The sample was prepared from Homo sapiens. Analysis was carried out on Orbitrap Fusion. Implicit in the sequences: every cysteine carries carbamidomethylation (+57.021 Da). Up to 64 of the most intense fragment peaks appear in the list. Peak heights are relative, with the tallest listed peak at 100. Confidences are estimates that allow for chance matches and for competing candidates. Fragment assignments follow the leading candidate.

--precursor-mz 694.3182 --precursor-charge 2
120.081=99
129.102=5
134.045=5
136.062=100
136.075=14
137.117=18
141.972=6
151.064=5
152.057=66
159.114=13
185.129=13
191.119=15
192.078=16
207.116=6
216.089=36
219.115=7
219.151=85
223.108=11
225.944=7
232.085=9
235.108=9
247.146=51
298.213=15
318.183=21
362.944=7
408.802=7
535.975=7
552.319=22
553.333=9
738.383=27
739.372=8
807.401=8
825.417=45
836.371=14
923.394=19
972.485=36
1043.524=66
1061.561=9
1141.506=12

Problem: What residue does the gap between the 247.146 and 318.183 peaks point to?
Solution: Observed difference: 71.037. Matching residue: alanine (A). Residue mass: 71.037.

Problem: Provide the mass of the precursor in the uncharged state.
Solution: That works out to 1386.622 Da: (m/z − 1.00728) × 2.

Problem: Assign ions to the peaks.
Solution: 185.13 (y1 +R[Label:13C(6)15N(4)]) | 298.21 (y2 +L) | 836.37 (y7) | 923.39 (y8 +S) | 1141.51 (y10 +AF) | 247.15 (b2 +FV) | 318.18 (b3 +A) | 552.32 (y5-H3PO4) | 738.38 (y7-H3PO4) | 825.42 (y8-H3PO4) | 972.49 (y9-H3PO4) | 1043.52 (y10-H3PO4) | 219.15 (a2) | 191.12 (int. AF-CO) | 207.12 (int. FS-CO) | 219.12 (int. AF) | 235.11 (int. FS) | 120.08 (immonium F)

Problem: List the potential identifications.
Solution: FVAFSGEGQS[Phospho]LR[Label:13C(6)15N(4)]
Assignment confidence: very high

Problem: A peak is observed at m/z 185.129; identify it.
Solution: m/z 185.129, ion y1, the last residue (R), charge 1+.

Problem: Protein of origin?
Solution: Ubiquitin recognition factor in ER-associated degradation protein 1 (UFD1, Q92890), residues 290 to 301.